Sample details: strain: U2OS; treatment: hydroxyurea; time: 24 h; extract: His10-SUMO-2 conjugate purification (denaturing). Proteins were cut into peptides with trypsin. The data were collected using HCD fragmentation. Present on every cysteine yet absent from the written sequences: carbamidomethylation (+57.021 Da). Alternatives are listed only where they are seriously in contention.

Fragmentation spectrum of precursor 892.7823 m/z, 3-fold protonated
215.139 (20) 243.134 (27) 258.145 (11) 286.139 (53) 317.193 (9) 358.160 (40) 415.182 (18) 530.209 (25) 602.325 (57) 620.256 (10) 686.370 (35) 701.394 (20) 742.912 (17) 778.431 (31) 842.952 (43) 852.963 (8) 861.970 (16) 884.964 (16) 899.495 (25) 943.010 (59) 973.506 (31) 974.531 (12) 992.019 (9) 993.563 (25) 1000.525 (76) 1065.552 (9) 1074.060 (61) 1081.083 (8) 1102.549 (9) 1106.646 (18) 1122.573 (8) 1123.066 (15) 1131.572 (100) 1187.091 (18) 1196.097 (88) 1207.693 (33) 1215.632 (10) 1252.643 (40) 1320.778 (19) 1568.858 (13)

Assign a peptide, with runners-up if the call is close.
- (carb)-EIEDFDSLEALRLEGNTVGVEAAR: probable

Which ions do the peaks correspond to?
- 1131.572: y21++
- 1196.097: y22++
- 1000.525: y19++
- 1074.060: y20++
- 943.010: y18++
- 602.325: y6
- 286.139: b2
- 842.952: y16++
- 1252.643: y23++
- 358.160: IED internal
- 686.370: y13++
- 778.431: y15++
- 973.506: y10
- 243.134: IE internal
- 530.209: b4
- 899.495: y17++
- 701.394: y7
- 215.139: IE-CO internal
- 1187.091: y22-H2O++
- 415.182: b3
- 742.912: y14++
- 1123.066: y21-NH3++
- 258.145: a2
- 1215.632: y12
- 992.019: y19-NH3++
- 1065.552: y20-NH3++
- 1102.549: y11
- 317.193: y3
- 1122.573: y21-H2O++

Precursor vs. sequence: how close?
Calculation gives m/z 892.7752, hence an error of +7.9 ppm.

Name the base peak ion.
m/z: 1131.572 | Ion: y21++ | Description: the last 21 residues (DFDSLEALRLEGNTVGVEAAR), charge 2+